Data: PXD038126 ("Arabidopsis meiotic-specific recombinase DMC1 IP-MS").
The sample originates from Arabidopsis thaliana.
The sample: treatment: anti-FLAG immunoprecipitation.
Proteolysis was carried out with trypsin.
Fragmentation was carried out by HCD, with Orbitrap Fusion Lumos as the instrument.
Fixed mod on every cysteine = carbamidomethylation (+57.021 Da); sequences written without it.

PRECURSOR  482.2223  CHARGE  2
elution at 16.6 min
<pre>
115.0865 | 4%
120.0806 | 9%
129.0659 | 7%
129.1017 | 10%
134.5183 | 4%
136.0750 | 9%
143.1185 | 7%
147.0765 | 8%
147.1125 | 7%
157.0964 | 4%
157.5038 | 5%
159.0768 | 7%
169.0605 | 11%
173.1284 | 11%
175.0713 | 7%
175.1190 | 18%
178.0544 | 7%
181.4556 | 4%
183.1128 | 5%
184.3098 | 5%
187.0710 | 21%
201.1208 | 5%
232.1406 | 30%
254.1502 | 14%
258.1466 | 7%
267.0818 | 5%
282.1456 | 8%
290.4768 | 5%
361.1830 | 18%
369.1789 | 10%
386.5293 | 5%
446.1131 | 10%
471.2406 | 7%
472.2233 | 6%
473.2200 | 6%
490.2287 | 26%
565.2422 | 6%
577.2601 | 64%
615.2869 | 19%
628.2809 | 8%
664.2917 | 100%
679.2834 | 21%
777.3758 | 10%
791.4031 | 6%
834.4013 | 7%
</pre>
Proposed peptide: EGLSSEEGR (confidence 0.99)
Mods: none
Calculated monoisotopic mass: 962.4305 Da
Precursor mass error: -0.5 ppm
Explained intensity: 64%
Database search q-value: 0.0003
Neutral mass: 962.430 Da
Order taken from the database: none
What each peak is: y1 = 175.1190 | y2 = 232.1406 | y3 = 361.1830 | y4 = 490.2287 | y5 = 577.2601 | y6 = 664.2917 | y7 = 777.3758 | y8 = 834.4013 | b2 = 187.0710 | y4-H2O = 472.2233 | b2-H2O = 169.0605 | b3-H2O = 282.1456 | b4-H2O = 369.1789 | a2 = 159.0768 | prec-H2O++ = 473.2200 | internal SS-CO = 147.0765 | internal SS = 175.0713 | internal GLS = 258.1466